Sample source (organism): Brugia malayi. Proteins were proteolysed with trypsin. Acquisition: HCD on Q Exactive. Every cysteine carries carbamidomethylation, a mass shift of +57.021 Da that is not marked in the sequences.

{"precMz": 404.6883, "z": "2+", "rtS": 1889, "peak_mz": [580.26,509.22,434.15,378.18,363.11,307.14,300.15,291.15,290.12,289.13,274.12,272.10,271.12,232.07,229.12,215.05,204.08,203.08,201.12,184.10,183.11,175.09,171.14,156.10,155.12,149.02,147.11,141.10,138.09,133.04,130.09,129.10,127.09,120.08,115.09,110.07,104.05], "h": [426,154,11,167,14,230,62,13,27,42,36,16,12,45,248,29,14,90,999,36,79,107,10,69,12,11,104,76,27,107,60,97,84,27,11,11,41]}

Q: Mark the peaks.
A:
mz,ion
201.12,a2
580.26,y5
229.12,b2
307.14,y2
378.18,y3
509.22,y4
133.04,imm. C(cam)
175.09,int. AM-CO
147.11,y1
129.10,y1-H2O
203.08,int. AM
300.15,b3
130.09,y1-NH3
232.07,int. AC
289.13,y2-H2O
104.05,imm. M
274.12,int. AMA
290.12,y2-NH3
363.11,int. MAC
204.08,int. AC-CO
434.15,int. AMAC

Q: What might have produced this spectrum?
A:
1) DLAMACK (firm, 99%)